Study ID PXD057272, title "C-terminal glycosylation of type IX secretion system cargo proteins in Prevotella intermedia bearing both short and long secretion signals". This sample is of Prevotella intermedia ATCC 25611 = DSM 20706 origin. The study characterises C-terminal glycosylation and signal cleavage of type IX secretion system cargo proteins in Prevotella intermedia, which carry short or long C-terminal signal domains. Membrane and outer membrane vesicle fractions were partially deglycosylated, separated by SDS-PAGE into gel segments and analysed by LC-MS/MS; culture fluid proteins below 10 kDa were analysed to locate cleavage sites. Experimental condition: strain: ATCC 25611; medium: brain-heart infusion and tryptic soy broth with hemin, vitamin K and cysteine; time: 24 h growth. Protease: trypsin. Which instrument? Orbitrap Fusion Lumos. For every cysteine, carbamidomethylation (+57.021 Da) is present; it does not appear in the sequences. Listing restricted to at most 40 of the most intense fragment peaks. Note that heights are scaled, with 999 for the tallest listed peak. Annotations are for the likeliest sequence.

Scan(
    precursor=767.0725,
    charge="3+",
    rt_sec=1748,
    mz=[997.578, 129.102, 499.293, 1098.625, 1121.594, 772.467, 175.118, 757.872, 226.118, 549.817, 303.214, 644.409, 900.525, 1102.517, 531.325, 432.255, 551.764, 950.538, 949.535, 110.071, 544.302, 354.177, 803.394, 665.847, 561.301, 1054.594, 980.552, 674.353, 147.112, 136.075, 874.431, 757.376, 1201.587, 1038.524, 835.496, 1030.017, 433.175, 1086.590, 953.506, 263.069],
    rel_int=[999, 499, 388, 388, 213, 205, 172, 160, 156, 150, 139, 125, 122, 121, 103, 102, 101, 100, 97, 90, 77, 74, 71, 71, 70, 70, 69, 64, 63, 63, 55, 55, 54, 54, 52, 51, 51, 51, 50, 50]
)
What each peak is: {"y1": 175.12, "internal PQ": 226.12, "internal DM[Oxidation]": 263.07, "y2": 303.21, "internal PQQ": 354.18, "y3": 432.26, "internal DM[Oxidation]AV": 433.18, "y8(2+)": 499.29, "y4": 531.33, "y9(2+)": 549.82, "b11(2+)": 551.76, "y5": 644.41, "b6": 674.35, "y6": 772.47, "b7": 803.39, "b8": 874.43, "y7": 900.53, "y8-NH3": 980.55, "y8": 997.58, "b11-CH4SO": 1038.52, "y9": 1098.63, "b11": 1102.52, "b12": 1201.59}
Peptide: LKDM[Oxidation]AVEAGNGVTPQQLVEKR (high)
PTMs: oxidation on M4 | Elemental formula: C97H167N29O33S | Calculated mass: 2298.2002 Da | Precursor mass error: -2.0 ppm | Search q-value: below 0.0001 | Observed mass: 2298.196 Da